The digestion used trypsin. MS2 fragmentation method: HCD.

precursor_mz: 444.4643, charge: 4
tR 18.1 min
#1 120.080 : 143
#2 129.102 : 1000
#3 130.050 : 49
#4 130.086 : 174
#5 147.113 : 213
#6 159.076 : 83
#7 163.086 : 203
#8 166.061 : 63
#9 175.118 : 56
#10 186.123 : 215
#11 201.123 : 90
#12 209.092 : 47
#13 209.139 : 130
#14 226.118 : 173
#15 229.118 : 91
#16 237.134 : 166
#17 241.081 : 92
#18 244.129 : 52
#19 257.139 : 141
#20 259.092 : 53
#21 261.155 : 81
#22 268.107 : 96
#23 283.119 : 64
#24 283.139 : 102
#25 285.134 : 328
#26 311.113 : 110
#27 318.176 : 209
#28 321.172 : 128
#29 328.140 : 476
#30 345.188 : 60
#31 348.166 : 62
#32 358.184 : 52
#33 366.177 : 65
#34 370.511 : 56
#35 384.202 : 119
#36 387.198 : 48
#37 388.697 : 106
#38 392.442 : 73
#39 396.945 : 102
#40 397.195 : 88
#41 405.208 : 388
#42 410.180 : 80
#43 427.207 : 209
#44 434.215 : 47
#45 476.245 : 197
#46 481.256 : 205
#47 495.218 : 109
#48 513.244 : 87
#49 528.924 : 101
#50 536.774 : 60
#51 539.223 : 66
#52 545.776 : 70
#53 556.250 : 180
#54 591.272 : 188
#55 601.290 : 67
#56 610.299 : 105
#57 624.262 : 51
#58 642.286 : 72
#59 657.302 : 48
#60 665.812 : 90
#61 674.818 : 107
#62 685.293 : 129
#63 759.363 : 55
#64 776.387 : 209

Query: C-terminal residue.
Lysine, symbol K.

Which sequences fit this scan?
  [Carbamyl]-FHVEEEGKGKDASGNK (confidence 99%)

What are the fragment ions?
129.102 y1-H2O | 328.140 b2 | 405.208 y4 | 186.123 int(GK) | 147.113 y1 | 318.176 y3 | 776.387 y8 | 427.207 b3 | 481.256 y10^2 | 163.086 a1 | 476.245 y5 | 591.272 y6 | 556.250 b4 | 130.086 y1-NH3 | 237.134 int(HV) | 120.080 imm F | 209.139 int(HV-CO) | 685.293 b5 | 321.172 y10^3 | 495.218 int(HVEE) | 674.818 y13^2 | 388.697 y8^2 | 610.299 y12^2 | 396.945 y15^4 | 528.924 y15^3 | 241.081 int(EE-H2O) | 229.118 int(VE) | 201.123 int(VE-CO) | 665.812 y13-H2O^2 | 397.195 y15^4+i | 159.076 int(AS) | 261.155 y2 | 545.776 y11^2 | 601.290 y12-H2O^2 | 366.177 int(HVE) | 348.166 int(HVE-H2O) | 536.774 y11-H2O^2 | 759.363 y8-NH3 | 259.092 int(EE) | 244.129 y2-NH3 | 387.198 y4-H2O